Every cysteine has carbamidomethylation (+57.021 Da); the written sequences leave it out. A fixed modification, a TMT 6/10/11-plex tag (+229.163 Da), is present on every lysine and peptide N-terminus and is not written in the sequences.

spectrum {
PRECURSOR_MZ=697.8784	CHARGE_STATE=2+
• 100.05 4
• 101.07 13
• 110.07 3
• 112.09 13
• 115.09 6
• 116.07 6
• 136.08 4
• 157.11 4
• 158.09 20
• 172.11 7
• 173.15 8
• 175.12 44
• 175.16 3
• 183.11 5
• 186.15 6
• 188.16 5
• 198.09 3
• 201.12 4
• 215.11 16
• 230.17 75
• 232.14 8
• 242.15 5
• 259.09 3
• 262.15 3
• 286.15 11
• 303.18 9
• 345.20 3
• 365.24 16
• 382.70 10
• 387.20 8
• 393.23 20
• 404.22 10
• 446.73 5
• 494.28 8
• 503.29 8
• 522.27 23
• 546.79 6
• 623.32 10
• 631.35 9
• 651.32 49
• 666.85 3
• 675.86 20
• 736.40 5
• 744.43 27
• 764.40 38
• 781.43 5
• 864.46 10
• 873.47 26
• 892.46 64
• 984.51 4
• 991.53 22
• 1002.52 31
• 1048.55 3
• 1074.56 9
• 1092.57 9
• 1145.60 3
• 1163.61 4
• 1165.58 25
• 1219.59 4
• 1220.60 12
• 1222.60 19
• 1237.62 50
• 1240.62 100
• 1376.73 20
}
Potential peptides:
1. YEELQVTAGR | 99%
Elemental formula: C58[13C]4H100N15[15N]O20; Calculated monoisotopic mass: 1393.7404 Da; Intensity explained: 66%; Backbone bonds with an ion: 9 of 9; Species: Homo sapiens; Neutral mass: 1393.742 Da; Order not fixed by the main ion series: none
Ion assignments: imm Q = 101.07, imm R-17 = 112.09, imm Y = 136.08, y1-18 = 157.11, y1-17 = 158.09, y1 = 175.12, int(VT-18) = 183.11, int(VT) = 201.12, y2-17 = 215.11, intact tag = 230.17, y2 = 232.14, int(LQ) = 242.15, int(EE) = 259.09, y3-17 = 286.15, y3 = 303.18, a1 = 365.24, y4-17 = 387.20, b1 = 393.23, y4 = 404.22, a2 = 494.28, y5 = 503.29, b2 = 522.27, a3 = 623.32, y6 = 631.35, b3 = 651.32, a4 = 736.40, y7 = 744.43, b4 = 764.40, a5 = 864.46, y8 = 873.47, b5 = 892.46, y9-18 = 984.51, b6 = 991.53, y9 = 1002.52, b7-18 = 1074.56, b7 = 1092.57, b8-18 = 1145.60, b8 = 1163.61

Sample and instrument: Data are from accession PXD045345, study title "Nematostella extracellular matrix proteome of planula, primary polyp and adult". Material from Nematostella vectensis was analysed. Sample details: material: decellularized mesoglea (extracellular matrix). Cleaved with trypsin. Instrument | Q Exactive.